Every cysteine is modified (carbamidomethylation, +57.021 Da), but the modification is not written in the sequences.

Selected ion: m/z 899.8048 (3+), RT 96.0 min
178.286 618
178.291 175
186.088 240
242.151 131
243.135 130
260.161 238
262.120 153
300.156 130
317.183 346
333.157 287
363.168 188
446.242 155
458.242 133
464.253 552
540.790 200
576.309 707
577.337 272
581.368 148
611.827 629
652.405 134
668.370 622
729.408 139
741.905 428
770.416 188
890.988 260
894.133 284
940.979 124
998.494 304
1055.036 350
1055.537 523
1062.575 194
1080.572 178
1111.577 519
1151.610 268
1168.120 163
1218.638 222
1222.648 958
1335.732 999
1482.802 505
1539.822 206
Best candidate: FNTILIDFDRDVWGYIALNHFK 0.90
Modifications: none | Formula: C129H185N31O33 | Theoretical neutral mass: 2696.3751 Da | Error: +6.5 ppm | Share of listed intensity explained: 25% | Bond coverage: 8 of 21 | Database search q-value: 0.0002 | Taxon: Escherichia coli | Order not fixed by the main ion series: F1-N2, F8-W13, G14-I16, A17-K22
Fragment ions: y6 at 729.408, y9 at 1062.575, y15^2 at 940.979, y16^2 at 998.494, y17^2 at 1055.036, y18^2 at 1111.577, y19^2 at 1168.120, y20^2 at 1218.638, b2 at 262.120, b3 at 363.168, b4-H2O at 458.242, parent-NH3^3 at 894.133, y17^2 M+1 at 1055.537

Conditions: The sample is from Escherichia coli. Digested with trypsin. Measured on Orbitrap Fusion Lumos (HCD).